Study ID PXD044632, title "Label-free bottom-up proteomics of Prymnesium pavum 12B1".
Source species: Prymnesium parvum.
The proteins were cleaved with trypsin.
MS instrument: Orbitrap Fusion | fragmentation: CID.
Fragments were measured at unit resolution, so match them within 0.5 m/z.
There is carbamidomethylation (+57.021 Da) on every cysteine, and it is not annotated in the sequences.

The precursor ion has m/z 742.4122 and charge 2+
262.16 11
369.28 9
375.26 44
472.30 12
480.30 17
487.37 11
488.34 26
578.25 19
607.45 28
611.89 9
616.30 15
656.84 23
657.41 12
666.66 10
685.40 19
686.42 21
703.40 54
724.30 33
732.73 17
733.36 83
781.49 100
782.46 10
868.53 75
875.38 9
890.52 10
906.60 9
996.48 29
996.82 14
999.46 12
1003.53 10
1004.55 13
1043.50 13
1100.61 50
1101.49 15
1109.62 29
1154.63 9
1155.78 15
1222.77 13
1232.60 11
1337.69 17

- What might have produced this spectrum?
  NFILQSPPAQQLK
Confidence: near certain, 99%

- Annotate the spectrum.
  781.49: y7, 868.53: y8, 996.48: y9, 1109.62: y10, 1222.77: y11, 611.89: y11²⁺, 262.16: b2, 375.26: b3, 488.34: b4, 616.30: b5, 703.40: b6, 1337.69: b12, 686.42: b6-NH3, 685.40: b6-H2O or y12²⁺, 733.36: prec-H2O²⁺

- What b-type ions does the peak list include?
  b2, b3, b4, b5, b6 and b12.

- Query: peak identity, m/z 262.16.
  The peak at m/z 262.16 comes from b2, that is, the first 2 residues (NF), charge 1+.